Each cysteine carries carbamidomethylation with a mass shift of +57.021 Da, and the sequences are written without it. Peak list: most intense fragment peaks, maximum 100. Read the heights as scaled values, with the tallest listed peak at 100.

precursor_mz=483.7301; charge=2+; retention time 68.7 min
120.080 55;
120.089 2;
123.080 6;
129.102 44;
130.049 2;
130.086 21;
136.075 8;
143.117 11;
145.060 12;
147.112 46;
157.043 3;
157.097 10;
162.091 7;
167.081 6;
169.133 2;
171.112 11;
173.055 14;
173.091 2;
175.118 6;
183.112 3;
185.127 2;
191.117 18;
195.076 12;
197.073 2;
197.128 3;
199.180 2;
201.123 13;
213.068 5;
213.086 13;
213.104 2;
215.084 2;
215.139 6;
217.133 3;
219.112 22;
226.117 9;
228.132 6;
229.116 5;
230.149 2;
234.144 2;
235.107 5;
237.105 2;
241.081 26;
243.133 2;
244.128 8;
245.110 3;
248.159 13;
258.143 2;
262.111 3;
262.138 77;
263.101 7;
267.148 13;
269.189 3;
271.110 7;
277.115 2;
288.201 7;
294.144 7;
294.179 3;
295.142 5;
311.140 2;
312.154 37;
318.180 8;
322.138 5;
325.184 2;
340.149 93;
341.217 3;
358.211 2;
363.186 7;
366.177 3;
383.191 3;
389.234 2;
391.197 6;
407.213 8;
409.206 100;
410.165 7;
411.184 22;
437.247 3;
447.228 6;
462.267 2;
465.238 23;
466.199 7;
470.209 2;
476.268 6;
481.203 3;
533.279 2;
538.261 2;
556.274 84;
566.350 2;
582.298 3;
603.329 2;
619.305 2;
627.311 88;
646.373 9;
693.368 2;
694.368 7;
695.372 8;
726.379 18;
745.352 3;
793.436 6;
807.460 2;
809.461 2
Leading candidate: [Gln->pyro-Glu]-QEVAFFDK [firm, 99%]
Molecular formula: C46H63N9O14; Calculated monoisotopic mass: 965.4494 Da; Bond coverage: 6 of 7; Protein match: ATP-binding cassette sub-family B member 10, mitochondrial (ABCB10, Q9NRK6); Location: 258-265; Organism: Homo sapiens; Neutral mass: 965.446 Da
Fragment annotation: 147.112: y1, 262.138: y2, 409.206: y3, 556.274: y4, 627.311: y5, 726.379: y6, 241.081: b2, 340.149: b3, 411.184: b4, 129.102: y1-H2O, 130.086: y1-NH3, 244.128: y2-H2O, 245.110: y2-NH3, 391.197: y3-H2O, 538.261: y4-H2O, 322.138: b3-H2O, 213.086: a2, 312.154: a3, 383.191: a4, 143.117: internal VA-CO, 171.112: internal VA, 191.117: internal AF-CO, 201.123: internal EV-CO, 219.112: internal AF, 229.116: internal EV, 235.107: internal FD-CO, 263.101: internal FD, 267.148: internal FF-CO, 295.142: internal FF, 318.180: internal VAF, 366.177: internal AFF, 481.203: internal AFFD, 120.080: immonium F

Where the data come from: Material from Homo sapiens was analysed. The sample: run type: fraction series; strain: HEK293; material: cells; dose: 1 mg peptide; fraction: 01. The peptides come from proteins digested with trypsin. Fragmentation method: HCD.